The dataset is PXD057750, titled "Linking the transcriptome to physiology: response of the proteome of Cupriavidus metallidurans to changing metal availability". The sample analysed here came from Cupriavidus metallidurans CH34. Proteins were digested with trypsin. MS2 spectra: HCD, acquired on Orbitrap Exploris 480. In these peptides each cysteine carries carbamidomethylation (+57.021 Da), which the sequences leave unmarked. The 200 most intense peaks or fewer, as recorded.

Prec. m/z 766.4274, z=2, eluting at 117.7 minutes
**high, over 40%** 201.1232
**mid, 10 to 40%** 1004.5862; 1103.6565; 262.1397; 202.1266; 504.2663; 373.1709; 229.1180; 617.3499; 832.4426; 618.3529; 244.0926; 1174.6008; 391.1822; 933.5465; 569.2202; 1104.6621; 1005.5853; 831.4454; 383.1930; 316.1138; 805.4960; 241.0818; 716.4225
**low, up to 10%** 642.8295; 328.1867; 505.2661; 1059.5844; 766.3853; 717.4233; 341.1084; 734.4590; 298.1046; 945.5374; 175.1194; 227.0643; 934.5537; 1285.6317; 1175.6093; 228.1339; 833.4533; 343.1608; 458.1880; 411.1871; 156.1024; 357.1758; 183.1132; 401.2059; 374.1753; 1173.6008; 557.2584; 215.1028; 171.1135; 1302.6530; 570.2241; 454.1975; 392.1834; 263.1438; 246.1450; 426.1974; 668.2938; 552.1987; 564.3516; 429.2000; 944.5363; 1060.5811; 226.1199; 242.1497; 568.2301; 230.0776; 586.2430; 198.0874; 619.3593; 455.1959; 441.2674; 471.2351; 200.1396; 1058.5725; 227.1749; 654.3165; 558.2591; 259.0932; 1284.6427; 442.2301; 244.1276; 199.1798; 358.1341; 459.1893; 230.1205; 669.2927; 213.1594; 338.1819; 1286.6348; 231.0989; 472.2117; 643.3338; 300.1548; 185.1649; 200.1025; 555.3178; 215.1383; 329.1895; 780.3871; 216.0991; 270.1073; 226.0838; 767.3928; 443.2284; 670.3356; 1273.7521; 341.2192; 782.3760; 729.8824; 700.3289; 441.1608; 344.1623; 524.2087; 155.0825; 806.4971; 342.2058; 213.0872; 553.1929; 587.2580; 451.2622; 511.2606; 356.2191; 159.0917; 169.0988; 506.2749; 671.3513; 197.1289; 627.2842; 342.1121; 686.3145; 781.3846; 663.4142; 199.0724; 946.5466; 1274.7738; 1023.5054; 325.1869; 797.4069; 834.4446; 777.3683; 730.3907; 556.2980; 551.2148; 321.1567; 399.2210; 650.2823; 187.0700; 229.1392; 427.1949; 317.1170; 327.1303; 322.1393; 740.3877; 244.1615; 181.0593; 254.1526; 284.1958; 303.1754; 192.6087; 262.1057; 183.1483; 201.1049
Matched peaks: 175.1194 y1 | 231.0989 a2 | 241.0818 b2-H2O | 242.1497 int AAV | 259.0932 b2 | 284.1958 int IVA | 298.1046 b3-H2O | 300.1548 int EGI | 316.1138 b3 | 317.1170 b3+i | 321.1567 y2-NH3 | 338.1819 y2 | 341.2192 int GIVA | 399.2210 int EGIV | 401.2059 a4 | 411.1871 b4-H2O | 429.2000 b4 | 451.2622 y3 | 564.3516 y4 | 663.4142 y5 | 734.4590 y6 | 780.3871 b8-H2O | 781.3846 b8-H2O+i | 805.4960 y7 | 806.4971 y7+i | 933.5465 y8 | 934.5537 y8+i | 1004.5862 y9 | 1005.5853 y9+i | 1103.6565 y10 | 1104.6621 y10+i | 1273.7521 y12
Possible peptides:
* EEGIVAQAAVLIYR, probability 99%
Modified residues: none | Theoretical neutral mass: 1530.8406 Da | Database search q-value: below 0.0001 | From protein: 2-C-methyl-D-erythritol 2,4-cyclodiphosphate synthase (ispF, Q1LLZ4) | Location: 148-161 | Organism: Cupriavidus metallidurans | Measured neutral mass: 1530.840 Da | Residues whose order the peaks leave open: none
Looks chimeric with: DIQDNLDVLLEDK (2+, m/z 765.39): 229.1180 b2 | 262.1397 y2 | 357.1758 b3 | 391.1822 y3 | 504.2663 y4 | 586.2430 b5 | 617.3499 y5 | 716.4225 y6 | 831.4454 y7 | 1058.5725 y9 | 1173.6008 y10